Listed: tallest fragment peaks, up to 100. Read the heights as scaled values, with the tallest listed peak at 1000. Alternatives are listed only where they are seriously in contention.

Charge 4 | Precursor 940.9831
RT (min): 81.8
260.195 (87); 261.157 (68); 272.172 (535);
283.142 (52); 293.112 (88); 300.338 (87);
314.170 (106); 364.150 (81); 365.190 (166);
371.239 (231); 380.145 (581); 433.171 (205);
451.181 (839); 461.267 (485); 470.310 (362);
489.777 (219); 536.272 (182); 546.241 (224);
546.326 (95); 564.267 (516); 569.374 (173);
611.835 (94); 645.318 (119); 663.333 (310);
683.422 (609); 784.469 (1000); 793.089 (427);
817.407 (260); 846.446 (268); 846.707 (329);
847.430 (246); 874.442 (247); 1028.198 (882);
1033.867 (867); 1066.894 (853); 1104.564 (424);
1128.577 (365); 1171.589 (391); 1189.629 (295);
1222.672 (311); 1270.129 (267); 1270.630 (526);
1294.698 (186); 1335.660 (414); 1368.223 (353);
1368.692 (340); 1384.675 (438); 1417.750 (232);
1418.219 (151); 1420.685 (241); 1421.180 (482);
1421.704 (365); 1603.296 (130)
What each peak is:
mz,ion
272.172,y2
371.239,y3
470.310,y4
569.374,y5
683.422,y6
784.469,y7
461.267,y8++
489.777,y9++
546.326,y10++
1222.672,y11
611.835,y11++
793.089,y21+++
874.442,y23+++
380.145,b3
451.181,b4
564.267,b5
663.333,b6
1384.675,b12
1270.129,b22++
1335.660,b23++
1420.685,b25++
433.171,b4-H2O
645.318,b6-H2O
536.272,a5
293.112,int. YE
314.170,int. EAL
364.150,int. YEA
1270.630,b22++ 13C
1421.180,b25++ 13C
Peptide call: SYEALVQHVIEDHERIGYQVTAMIGHTNVVVPR (confidence 99%)
Precursor mass error: -3.2 ppm | Matched intensity: 57% | Backbone bonds with an ion: 16 of 32 | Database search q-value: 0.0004 | Organism: Mus musculus | Measured neutral mass: 3759.903 Da

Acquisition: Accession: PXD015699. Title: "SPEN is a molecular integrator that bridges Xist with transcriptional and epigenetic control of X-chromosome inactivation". The sample analysed here came from Mus musculus. Sample details: material: nuclear extract; extract: GFP-trap immunoprecipitate. The digestion used trypsin. Measured on Q Exactive HF-X (HCD).